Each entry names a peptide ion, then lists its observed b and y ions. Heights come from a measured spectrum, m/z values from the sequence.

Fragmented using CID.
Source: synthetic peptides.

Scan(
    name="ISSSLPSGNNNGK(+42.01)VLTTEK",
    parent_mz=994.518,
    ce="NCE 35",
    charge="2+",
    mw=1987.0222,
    peaks=[(375.187, 3, "b4"), (377.203, 4, "y3"), (478.251, 10, "y4"), (488.271, 7, "b5"), (573.312, 1, "y10^2"), (591.335, 15, "y5"), (672.356, 1, "b7"), (690.403, 12, "y6"), (750.886, 90, "y14^2"), (807.428, 14, "y15^2"), (843.421, 1, "b9"), (850.944, 3, "y16^2"), (860.509, 2, "y7"), (894.460, 9, "y17^2"), (917.530, 6, "y8"), (937.976, 3, "y18^2"), (957.464, 2, "b10"), (1031.573, 5, "y9"), (1071.506, 2, "b11"), (1128.528, 1, "b12"), (1145.616, 7, "y10"), (1259.659, 4, "y11"), (1298.634, 4, "b13"), (1316.680, 8, "y12"), (1397.702, 6, "b14"), (1403.713, 5, "y13"), (1500.765, 100, "y14"), (1510.786, 6, "b15"), (1611.834, 2, "b16")]
)

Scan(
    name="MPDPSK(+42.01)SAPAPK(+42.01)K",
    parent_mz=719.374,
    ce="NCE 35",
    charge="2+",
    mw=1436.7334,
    peaks=[(229.101, 4, "b2"), (317.218, 8, "y2"), (327.203, 3, "y6^2"), (344.127, 24, "b3"), (393.179, 1, "b7^2"), (414.271, 100, "y3"), (428.697, 2, "b8^2"), (441.180, 1, "b4"), (455.771, 2, "y8^2"), (477.223, 2, "b9^2"), (485.308, 6, "y4"), (499.287, 7, "y9^2"), (512.742, 5, "b10^2"), (528.212, 3, "b5"), (547.814, 54, "y10^2"), (561.268, 28, "b11^2"), (582.361, 70, "y5"), (605.327, 16, "y11^2"), (646.321, 35, "b12^2"), (653.398, 53, "y6"), (698.318, 22, "b6"), (740.430, 33, "y7"), (785.350, 14, "b7"), (856.387, 32, "b8"), (910.536, 15, "y8"), (953.440, 2, "b9"), (997.568, 6, "y9"), (1024.477, 76, "b10"), (1094.620, 56, "y10"), (1121.530, 3, "b11"), (1209.647, 15, "y11"), (1291.635, 79, "b12"), (1306.700, 5, "y12")]
)

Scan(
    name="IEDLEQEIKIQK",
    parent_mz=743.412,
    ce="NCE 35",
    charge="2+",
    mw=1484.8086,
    peaks=[(243.134, 23, "b2"), (275.171, 17, "y2"), (358.161, 35, "b3"), (388.255, 31, "y3"), (443.771, 25, "y7^2"), (471.245, 19, "b4"), (508.293, 6, "y8^2"), (516.350, 65, "y4"), (549.787, 10, "b9^2"), (564.835, 56, "y9^2"), (600.288, 19, "b5"), (606.330, 6, "b10^2"), (622.348, 92, "y10^2"), (629.434, 56, "y5"), (670.359, 21, "b11^2"), (686.870, 83, "y11^2"), (728.346, 38, "b6"), (758.477, 48, "y6"), (857.389, 33, "b7"), (886.536, 100, "y7"), (970.473, 48, "b8"), (1015.578, 48, "y8"), (1098.568, 21, "b9"), (1128.662, 21, "y9"), (1211.652, 31, "b10"), (1243.689, 33, "y10"), (1339.710, 35, "b11")]
)

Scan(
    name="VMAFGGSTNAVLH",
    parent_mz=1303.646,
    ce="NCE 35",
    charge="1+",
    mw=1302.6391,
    peaks=[(439.266, 5, "y4"), (449.222, 2, "b4"), (506.243, 1, "b5"), (553.309, 11, "y5"), (563.265, 6, "b6"), (650.297, 6, "b7"), (654.357, 14, "y6"), (741.389, 9, "y7"), (751.344, 4, "b8"), (798.410, 20, "y8"), (855.432, 40, "y9"), (865.387, 11, "b9"), (936.424, 85, "b10"), (1002.500, 43, "y10"), (1035.493, 80, "b11"), (1073.537, 50, "y11"), (1148.577, 100, "b12"), (1204.578, 6, "y12")]
)

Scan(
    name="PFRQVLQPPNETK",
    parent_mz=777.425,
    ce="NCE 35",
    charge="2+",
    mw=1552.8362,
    peaks=[(377.203, 1, "y3"), (401.230, 3, "b3"), (491.246, 1, "y4"), (529.288, 2, "b4"), (532.306, 1, "b9^2"), (588.299, 4, "y5"), (589.327, 2, "b10^2"), (628.357, 6, "b5"), (653.849, 4, "b11^2"), (655.365, 2, "y11^2"), (685.352, 73, "y6"), (704.373, 8, "b12^2"), (728.899, 6, "y12^2"), (741.441, 19, "b6"), (813.410, 2, "y7"), (869.499, 100, "b7"), (926.494, 3, "y8"), (966.552, 4, "b8"), (1025.563, 2, "y9"), (1153.621, 3, "y10"), (1177.648, 3, "b10"), (1306.690, 9, "b11"), (1407.738, 3, "b12")]
)

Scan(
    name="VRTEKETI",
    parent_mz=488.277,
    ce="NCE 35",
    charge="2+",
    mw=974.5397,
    peaks=[(233.150, 29, "y2"), (256.177, 10, "b2"), (307.685, 6, "b5^2"), (357.224, 6, "b3"), (362.192, 2, "y3"), (372.206, 17, "b6^2"), (422.730, 100, "b7^2"), (438.743, 3, "y7^2"), (614.362, 46, "b5"), (720.377, 7, "y6"), (743.405, 45, "b6"), (844.452, 4, "b7")]
)

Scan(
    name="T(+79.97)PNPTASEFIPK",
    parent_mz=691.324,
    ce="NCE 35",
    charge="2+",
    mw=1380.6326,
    peaks=[(244.166, 54, "y2"), (279.074, 13, "b2"), (357.250, 12, "y3"), (393.117, 7, "b3"), (446.742, 2, "y8^2"), (495.269, 39, "y9^2"), (504.318, 12, "y4"), (552.290, 80, "y10^2"), (591.217, 18, "b5"), (600.817, 19, "y11^2"), (633.361, 58, "y5"), (662.255, 9, "b6"), (720.393, 25, "y6"), (791.430, 13, "y7"), (878.329, 3, "b8"), (892.477, 3, "y8"), (989.530, 100, "y9"), (1025.398, 9, "b9"), (1103.573, 7, "y10"), (1138.482, 41, "b10"), (1200.626, 1, "y11")]
)

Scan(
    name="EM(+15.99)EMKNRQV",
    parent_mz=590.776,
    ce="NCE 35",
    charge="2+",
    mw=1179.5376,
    peaks=[(258.648, 7, "y4^2"), (388.216, 7, "y6^2"), (402.246, 29, "y3"), (468.207, 29, "b7^2"), (516.289, 36, "y4"), (526.255, 36, "y8^2"), (532.237, 100, "b8^2"), (537.168, 14, "b4"), (644.384, 21, "y5"), (904.467, 14, "y7")]
)

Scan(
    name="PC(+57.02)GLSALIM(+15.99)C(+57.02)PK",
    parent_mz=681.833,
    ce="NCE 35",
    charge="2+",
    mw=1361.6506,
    peaks=[(244.166, 3, "y2"), (258.091, 22, "b2"), (315.112, 21, "b3"), (404.196, 13, "y3"), (424.722, 2, "y7^2"), (428.196, 34, "b4"), (515.228, 13, "b5"), (551.232, 36, "y4"), (586.265, 9, "b6"), (633.306, 10, "y11^2"), (664.316, 53, "y5"), (699.349, 16, "b7"), (777.400, 46, "y6"), (812.433, 11, "b8"), (848.437, 46, "y7"), (935.469, 100, "y8"), (959.469, 6, "b9"), (1048.553, 11, "y9"), (1105.574, 73, "y10"), (1119.500, 6, "b10"), (1265.605, 8, "y11")]
)